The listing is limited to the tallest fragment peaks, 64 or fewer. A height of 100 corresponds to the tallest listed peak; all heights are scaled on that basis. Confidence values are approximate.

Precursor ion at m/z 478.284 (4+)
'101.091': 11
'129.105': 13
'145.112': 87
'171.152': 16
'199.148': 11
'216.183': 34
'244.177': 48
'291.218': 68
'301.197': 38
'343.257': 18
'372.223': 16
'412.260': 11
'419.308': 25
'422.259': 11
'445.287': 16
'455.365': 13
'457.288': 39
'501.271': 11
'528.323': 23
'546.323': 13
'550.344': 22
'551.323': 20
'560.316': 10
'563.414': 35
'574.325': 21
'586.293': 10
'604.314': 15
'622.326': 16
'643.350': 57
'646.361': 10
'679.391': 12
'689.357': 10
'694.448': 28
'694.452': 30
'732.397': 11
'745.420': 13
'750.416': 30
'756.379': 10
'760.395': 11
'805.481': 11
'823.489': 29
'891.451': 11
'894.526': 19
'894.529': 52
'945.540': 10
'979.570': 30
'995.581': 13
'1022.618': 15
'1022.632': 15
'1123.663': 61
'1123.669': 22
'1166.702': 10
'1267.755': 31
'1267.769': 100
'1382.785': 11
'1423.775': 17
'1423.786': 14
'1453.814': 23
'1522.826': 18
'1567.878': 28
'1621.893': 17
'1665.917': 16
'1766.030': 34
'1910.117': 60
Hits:
1. (itraq4)-VVNADTK(itraq4)AEMK(itraq4)K(itraq4): high
Chemical formula: C72[13C]12H148N20[15N]4O23S; Share of listed intensity explained: 43%; Bond coverage: 10 of 11; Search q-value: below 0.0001; Protein's organism: Acidithiobacillus ferrooxidans; Observed mass: 1909.107 Da; Order not fixed by the main ion series: T6-K7
Peaks accounted for:
ion	m/z
a1	216.183
b1	244.177
y1	291.218
int(TK(itraq4)A)	445.287
b3	457.288
b4	528.323
int(ADTK(itraq4))	560.316
y2	563.414
int(TK(itraq4)AE)	574.325
b5	643.350
y3	694.452
y4-H2O	805.481
y4	823.489
y5	894.529
y7	1267.769
y8	1382.785
y10	1567.878
parent	1910.117

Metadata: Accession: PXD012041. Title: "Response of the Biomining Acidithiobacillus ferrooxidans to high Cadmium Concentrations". Organism(s): Acidithiobacillus ferrooxidans ATCC 53993. Sample conditions: strain: ATCC 53993; material: cells; itraq mix: control (114), adapted to 100 mM CdSO4 (115), 60 min shock in 75 mM CdSO4 (116). Peptides were generated by digestion with trypsin. Acquired on TripleTOF 5600.